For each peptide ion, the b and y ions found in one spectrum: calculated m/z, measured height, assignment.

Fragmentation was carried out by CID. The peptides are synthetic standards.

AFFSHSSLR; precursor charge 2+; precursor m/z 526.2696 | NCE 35
175.119	0.03 "y1"
219.113	0.15 "b2"
288.203	0.02 "y2"
300.167	0.23 "y5(2+)"
339.156	0.01 "b6(2+)"
343.683	0.15 "y6(2+)"
366.181	0.06 "b3"
375.235	0.11 "y3"
417.217	1.00 "y7(2+)"
439.214	0.01 "b8(2+)"
453.213	0.04 "b4"
462.267	0.46 "y4"
490.751	0.30 "y8(2+)"
590.272	0.09 "b5"
599.326	0.43 "y5"
677.304	0.06 "b6"
686.358	0.64 "y6"
764.336	0.01 "b7"
833.426	0.50 "y7"
877.420	0.04 "b8"
980.495	0.01 "y8"

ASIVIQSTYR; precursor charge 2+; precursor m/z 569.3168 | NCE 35
175.119	0.03 "y1"
272.160	0.13 "b3"
338.182	0.26 "y2"
371.229	0.43 "b4"
384.206	0.01 "y6(2+)"
433.740	0.04 "y7(2+)"
439.230	0.23 "y3"
484.313	0.42 "b5"
490.282	0.33 "y8(2+)"
526.262	0.60 "y4"
533.798	0.04 "y9(2+)"
612.372	0.24 "b6"
654.321	0.80 "y5"
699.404	0.13 "b7"
767.405	1.00 "y6"
800.451	0.11 "b8"
866.473	0.62 "y7"
963.515	0.05 "b9"
979.557	0.06 "y8"

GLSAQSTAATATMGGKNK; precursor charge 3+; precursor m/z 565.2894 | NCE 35
171.113	0.02 "b2"
195.129	0.01 "y3(2+)"
252.150	0.01 "y5(2+)"
258.145	0.02 "b3"
261.156	0.01 "y2"
317.671	0.01 "y6(2+)"
329.182	0.01 "b4"
368.195	0.01 "y7(2+)"
389.251	0.01 "y3"
403.713	0.01 "y8(2+)"
446.272	0.01 "y4"
454.237	0.01 "y9(2+)"
457.241	0.03 "b5"
525.274	0.02 "y11(2+)"
544.273	0.03 "b6"
575.798	0.04 "y12(2+)"
619.314	0.23 "y13(2+)"
634.334	0.01 "y6"
645.320	0.01 "b7"
683.343	0.32 "y14(2+)"
716.357	0.01 "b8"
717.356	0.01 "b16(2+)"
718.862	0.18 "y15(2+)"
735.382	0.01 "y7"
762.378	1.00 "y16(2+)"
774.378	0.01 "b17(2+)"
787.394	0.01 "b9"
806.419	0.01 "y8"
888.442	0.01 "b10"
907.467	0.01 "y9"
959.479	0.01 "b11"
978.504	0.01 "y10"
1049.541	0.01 "y11"
1305.610	0.01 "b15"

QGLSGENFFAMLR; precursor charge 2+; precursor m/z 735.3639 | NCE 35
288.203	0.28 "y2"
299.171	0.22 "b3"
386.203	0.05 "b4"
419.243	0.53 "y3"
443.225	0.02 "b5"
490.281	0.83 "y4"
514.255	0.02 "y8(2+)"
572.267	0.07 "b6"
586.282	0.27 "y10(2+)"
637.349	1.00 "y5"
642.824	0.19 "y11(2+)"
671.335	0.09 "y12(2+)"
686.310	0.06 "b7"
784.417	0.45 "y6"
833.379	0.05 "b8"
898.460	0.80 "y7"
980.447	0.08 "b9"
1027.503	0.23 "y8"
1051.484	0.07 "b10"
1084.524	0.72 "y9"
1171.556	0.82 "y10"
1182.525	0.07 "b11"
1284.641	0.09 "y11"
1295.609	0.09 "b12"
1341.662	0.03 "y12"

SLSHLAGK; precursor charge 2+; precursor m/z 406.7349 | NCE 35
147.113	0.12 "y1"
194.631	0.01 "y4(2+)"
201.123	0.19 "b2"
204.134	0.05 "y2"
213.111	0.02 "b4(2+)"
263.161	0.02 "y5(2+)"
275.171	0.09 "y3"
288.155	0.09 "b3"
306.677	0.35 "y6(2+)"
363.219	0.10 "y7(2+)"
388.255	0.33 "y4"
425.214	0.04 "b4"
525.314	0.14 "y5"
538.298	0.10 "b5"
609.336	0.08 "b6"
612.346	1.00 "y6"
666.357	0.07 "b7"
725.430	0.02 "y7"

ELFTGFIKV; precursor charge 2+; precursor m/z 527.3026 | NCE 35
243.134	0.19 "b2"
246.181	1.00 "y2"
332.705	0.01 "y6(2+)"
359.265	0.51 "y3"
390.202	0.08 "b3"
406.239	0.29 "y7(2+)"
462.781	0.01 "y8(2+)"
468.763	0.38 "b8(2+)"
491.250	0.06 "b4"
506.334	0.16 "y4"
548.271	0.06 "b5"
563.355	0.74 "y5"
664.403	0.60 "y6"
695.340	0.08 "b6"
808.424	0.50 "b7"
811.471	0.58 "y7"
924.555	0.01 "y8"
936.519	0.22 "b8"

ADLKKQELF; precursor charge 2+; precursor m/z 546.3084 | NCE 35
166.086	0.01 "y1"
187.071	0.02 "b2"
279.170	0.04 "y2"
300.155	0.02 "b3"
332.687	0.01 "y5(2+)"
342.706	0.01 "b6(2+)"
396.734	0.02 "y6(2+)"
407.227	0.01 "b7(2+)"
408.213	0.01 "y3"
428.250	0.02 "b4"
453.276	1.00 "y7(2+)"
463.769	0.25 "b8(2+)"
510.790	0.06 "y8(2+)"
536.271	0.03 "y4"
556.345	0.01 "b5"
664.366	0.10 "y5"
684.404	0.02 "b6"
792.461	0.06 "y6"
813.446	0.04 "b7"
905.545	0.02 "y7"
926.531	0.02 "b8"
1020.572	0.01 "y8"

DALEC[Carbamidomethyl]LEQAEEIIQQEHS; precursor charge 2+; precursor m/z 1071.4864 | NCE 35
300.155	0.01 "b3"
372.151	0.06 "y3"
429.198	0.05 "b4"
500.210	0.18 "y4"
589.229	0.06 "b5"
592.283	0.04 "y10(2+)"
628.269	0.50 "y5"
656.312	0.02 "y11(2+)"
702.313	0.18 "b6"
720.834	0.05 "y12(2+)"
741.353	1.00 "y6"
777.376	0.04 "y13(2+)"
831.355	0.27 "b7"
854.437	0.50 "y7"
857.391	0.05 "y14(2+)"
921.912	0.16 "y15(2+)"
959.414	0.31 "b8"
978.454	0.19 "y16(2+)"
983.479	0.64 "y8"
1018.965	0.65 "b17(2+)"
1030.451	0.53 "b9"
1112.522	0.51 "y9"
1159.494	0.31 "b10"
1183.559	0.62 "y10"
1288.536	0.39 "b11"
1311.618	0.38 "y11"
1401.620	0.69 "b12"
1440.660	0.39 "y12"
1514.704	0.63 "b13"
1553.744	0.11 "y13"
1642.763	0.13 "b14"
1713.775	0.12 "y14"
1770.821	0.06 "b15"
1842.817	0.02 "y15"
1899.864	0.05 "b16"

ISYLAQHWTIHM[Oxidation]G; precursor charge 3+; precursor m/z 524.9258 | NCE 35
180.570	0.01 "y3(2+)"
201.123	0.05 "b2"
223.075	0.01 "y2"
237.112	0.01 "y4(2+)"
287.636	0.01 "y5(2+)"
360.134	0.01 "y3"
364.187	0.02 "b3"
380.676	0.01 "y6(2+)"
407.216	0.01 "b7(2+)"
449.205	0.03 "y7(2+)"
473.218	0.01 "y4"
477.271	0.02 "b4"
500.256	0.02 "b8(2+)"
513.235	0.06 "y8(2+)"
548.753	0.10 "y9(2+)"
550.780	0.01 "b9(2+)"
574.265	0.02 "y5"
605.295	0.11 "y10(2+)"
675.851	0.02 "b11(2+)"
686.827	1.00 "y11(2+)"
730.343	0.29 "y12(2+)"
760.345	0.01 "y6"
813.425	0.01 "b7"
897.404	0.01 "y7"
999.505	0.01 "b8"
1025.462	0.01 "y8"
1096.499	0.01 "y9"
1100.552	0.01 "b9"
1213.636	0.01 "b10"

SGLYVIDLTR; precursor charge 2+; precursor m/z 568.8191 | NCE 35
175.119	0.02 "y1"
258.145	0.19 "b3"
276.167	0.12 "y2"
389.251	0.09 "y3"
421.208	0.34 "b4"
440.250	0.06 "y7(2+)"
496.792	0.19 "y8(2+)"
504.278	0.40 "y4"
520.277	0.65 "b5"
617.362	1.00 "y5"
633.361	0.28 "b6"
716.430	0.71 "y6"
748.388	0.06 "b7"
861.472	0.13 "b8"
879.493	0.56 "y7"
962.519	0.07 "b9"
992.578	0.02 "y8"
1049.599	0.01 "y9"